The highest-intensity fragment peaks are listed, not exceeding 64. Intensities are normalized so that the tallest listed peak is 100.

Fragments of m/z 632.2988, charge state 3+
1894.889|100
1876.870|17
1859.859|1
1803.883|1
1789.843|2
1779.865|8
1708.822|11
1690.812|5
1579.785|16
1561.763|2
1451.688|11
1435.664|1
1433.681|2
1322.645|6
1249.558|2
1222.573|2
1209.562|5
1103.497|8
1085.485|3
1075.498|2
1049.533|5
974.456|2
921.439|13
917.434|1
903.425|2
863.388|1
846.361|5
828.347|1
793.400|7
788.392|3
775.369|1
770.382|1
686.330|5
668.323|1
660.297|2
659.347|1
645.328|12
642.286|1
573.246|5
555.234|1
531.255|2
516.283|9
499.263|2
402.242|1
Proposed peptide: DAEKELC(+57.02)KEFENQVR
ID confidence: confident, 99%
Chemical formula: C79H127N23O29S | Matched intensity: 85% | Cleavages seen: 12 of 14 | Taxon: Mus musculus | Residues the ladder does not order: Q13-R15
Ions assigned:
1894.889|100 = precursor
1876.870|17 = n/a
1859.859|1 = n/a
1803.883|1 = n/a
1789.843|2 = n/a
1779.865|8 = y14
1708.822|11 = y13
1690.812|5 = y13-H2O
1579.785|16 = y12
1561.763|2 = y12-H2O
1451.688|11 = y11
1435.664|1 = n/a
1433.681|2 = y11-H2O
1322.645|6 = y10
1249.558|2 = n/a
1222.573|2 = n/a
1209.562|5 = y9
1103.497|8 = b9
1085.485|3 = b9-H2O
1075.498|2 = a9
1049.533|5 = y8
974.456|2 = b8
921.439|13 = y7
917.434|1 = n/a
903.425|2 = y7-H2O
863.388|1 = n/a
846.361|5 = b7
828.347|1 = b7-H2O
793.400|7 = n/a
788.392|3 = n/a
775.369|1 = y6-NH3
770.382|1 = n/a
686.330|5 = b6
668.323|1 = b6-H2O
660.297|2 = n/a
659.347|1 = n/a
645.328|12 = y5
642.286|1 = n/a
573.246|5 = b5
555.234|1 = b5-H2O
531.255|2 = int(KELC(+57.02))
516.283|9 = y4
499.263|2 = y4-NH3
402.242|1 = y3

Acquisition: Sample species: Mus musculus. Sample conditions: material: sperm from caudal epididymis; time: 8 weeks old; multiplexed genotypes: Tmem232 knockout and wild type. The digestion used trypsin. Spectra were acquired on timsTOF Pro. Fragment peaks have been charge-reduced to 1+ wherever their charge could be determined.